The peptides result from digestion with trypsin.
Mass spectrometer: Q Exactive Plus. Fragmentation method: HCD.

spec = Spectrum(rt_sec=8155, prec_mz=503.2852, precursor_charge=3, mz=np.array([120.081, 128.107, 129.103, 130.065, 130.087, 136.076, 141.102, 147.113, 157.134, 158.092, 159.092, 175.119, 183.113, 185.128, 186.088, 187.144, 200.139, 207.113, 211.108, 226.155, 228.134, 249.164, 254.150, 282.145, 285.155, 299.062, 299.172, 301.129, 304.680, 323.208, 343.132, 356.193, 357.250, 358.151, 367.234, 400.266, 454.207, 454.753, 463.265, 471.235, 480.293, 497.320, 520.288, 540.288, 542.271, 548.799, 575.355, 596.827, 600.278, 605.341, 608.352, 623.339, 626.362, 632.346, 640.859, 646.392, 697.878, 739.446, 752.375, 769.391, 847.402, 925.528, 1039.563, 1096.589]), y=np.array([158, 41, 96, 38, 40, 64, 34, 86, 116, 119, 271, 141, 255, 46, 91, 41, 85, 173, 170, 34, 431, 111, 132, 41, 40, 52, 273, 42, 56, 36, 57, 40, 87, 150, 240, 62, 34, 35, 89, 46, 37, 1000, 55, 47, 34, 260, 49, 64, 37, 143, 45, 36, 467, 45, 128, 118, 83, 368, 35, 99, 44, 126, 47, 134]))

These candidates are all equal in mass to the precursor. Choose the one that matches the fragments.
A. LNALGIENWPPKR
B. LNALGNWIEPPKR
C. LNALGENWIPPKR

B.

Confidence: confident
Ions assigned: 497.320 (y4); 626.362 (y5); 228.134 (b2); 739.446 (y6); 299.172 (b3); 159.092 (imm W); 548.799 (y9++); 211.108 (b2-NH3); 358.151 (GNW internal); 605.341 (y10++); 175.119 (y1); 1096.589 (y9); 640.859 (y11++); 925.528 (y7); 158.092 (y1-NH3); 157.134 (AL-CO internal); 249.164 (y4++); 186.088 (NA internal); 463.265 (y7++); 200.139 (a2); 697.878 (y12++); 596.827 (y10-NH3++); 400.266 (y3); 304.680 (y5-H2O++); 520.288 (y8++); 1039.563 (y8); 540.288 (y9-NH3++); 471.235 (LGNW internal); 185.128 (AL internal); 632.346 (y11-NH3++); 608.352 (y5-H2O); 301.129 (NW internal); 282.145 (b3-NH3); 285.155 (LGN internal); 356.193 (NALG internal); 480.293 (y4-NH3); 323.208 (PPK internal); 752.375 (b7-NH3); 454.753 (y7-NH3++); 226.155 (PK internal)